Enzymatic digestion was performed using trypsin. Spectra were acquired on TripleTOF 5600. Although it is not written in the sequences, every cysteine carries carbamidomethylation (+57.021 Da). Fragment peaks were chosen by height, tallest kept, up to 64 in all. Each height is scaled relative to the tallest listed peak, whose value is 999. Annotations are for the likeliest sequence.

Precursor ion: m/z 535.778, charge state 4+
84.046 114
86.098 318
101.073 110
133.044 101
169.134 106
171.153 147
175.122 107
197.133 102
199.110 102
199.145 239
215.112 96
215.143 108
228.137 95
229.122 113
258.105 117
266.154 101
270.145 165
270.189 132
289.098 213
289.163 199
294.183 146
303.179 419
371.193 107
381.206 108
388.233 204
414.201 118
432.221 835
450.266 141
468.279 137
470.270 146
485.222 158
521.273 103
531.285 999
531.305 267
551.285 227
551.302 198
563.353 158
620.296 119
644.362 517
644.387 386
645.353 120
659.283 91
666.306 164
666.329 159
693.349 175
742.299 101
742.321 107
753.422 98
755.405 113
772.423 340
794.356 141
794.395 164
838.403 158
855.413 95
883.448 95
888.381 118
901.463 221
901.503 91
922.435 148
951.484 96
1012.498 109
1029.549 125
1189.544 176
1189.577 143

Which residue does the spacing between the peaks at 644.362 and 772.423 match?
A residue mass of 128.059, that of glutamine (Q), matches the observed gap of 128.061.

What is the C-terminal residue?
Arginine, symbol R.

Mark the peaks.
y1 +R: 175.122
y3 +AG: 303.179
y4 +E: 432.221
y5 +V: 531.285
y6 +L: 644.362
y7 +Q: 772.423
y8 +E: 901.463
y9 +Q: 1029.549
y10 +C: 1189.577
y12^2+ +PV: 693.349
b2 +VV: 199.145
b5 +APT: 468.279
y2-NH3: 215.112
y7-NH3: 755.405
y8-H2O: 883.448
y9-NH3: 1012.498
b5-H2O: 450.266
b6-H2O: 563.353
int PT: 199.110
int APT: 270.145
int CQ: 289.098
int EQL: 371.193
int PVCQ: 485.222
int PVCQEQ: 742.321
imm. L/I: 86.098
imm. Q: 101.073
imm. C(cam): 133.044

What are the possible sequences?
VVAPTISSPVCQEQLVEAGR
Certainty: almost certain